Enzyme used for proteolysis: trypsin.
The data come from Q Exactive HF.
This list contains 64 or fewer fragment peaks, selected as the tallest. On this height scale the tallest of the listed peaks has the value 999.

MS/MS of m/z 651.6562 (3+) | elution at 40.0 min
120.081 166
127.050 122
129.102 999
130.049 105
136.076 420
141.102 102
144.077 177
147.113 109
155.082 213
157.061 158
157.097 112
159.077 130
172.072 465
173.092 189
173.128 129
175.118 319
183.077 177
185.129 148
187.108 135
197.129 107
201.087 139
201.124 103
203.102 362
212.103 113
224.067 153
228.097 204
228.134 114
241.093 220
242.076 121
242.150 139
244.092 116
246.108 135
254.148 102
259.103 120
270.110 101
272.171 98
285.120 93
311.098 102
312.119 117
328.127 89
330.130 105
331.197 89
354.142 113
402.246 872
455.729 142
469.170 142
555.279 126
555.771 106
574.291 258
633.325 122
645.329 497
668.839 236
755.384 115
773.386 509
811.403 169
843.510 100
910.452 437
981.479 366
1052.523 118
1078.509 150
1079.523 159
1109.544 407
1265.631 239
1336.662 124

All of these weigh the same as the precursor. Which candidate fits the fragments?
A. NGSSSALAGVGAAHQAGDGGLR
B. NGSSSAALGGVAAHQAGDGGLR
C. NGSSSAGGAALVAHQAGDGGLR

A, peptide NGSSSALAGVGAAHQAGDGGLR.

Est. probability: 99%
Matched peaks: internal GV-CO 129.102, a(2) 144.077, internal GV 157.097, internal SA 159.077, b(2) 172.072, y(1) 175.118, internal AL 185.129, internal SSA-H2O 228.097, internal AGV 228.134, b(3)-H2O 241.093, b(3)-NH3 242.076, internal LAG 242.150, internal AGD 244.092, internal SSA 246.108, b(3) 259.103, b(4)-H2O 328.127, y(4) 402.246, y(9)++ 455.729, y(12)++ 555.279, y(6) 574.291, y(14)++ 633.325, y(7) 645.329, y(15)++ 668.839, y(8)-H2O 755.384, y(8) 773.386, y(9) 910.452, y(10) 981.479, y(11) 1052.523, y(12) 1109.544, y(14) 1265.631, y(15) 1336.662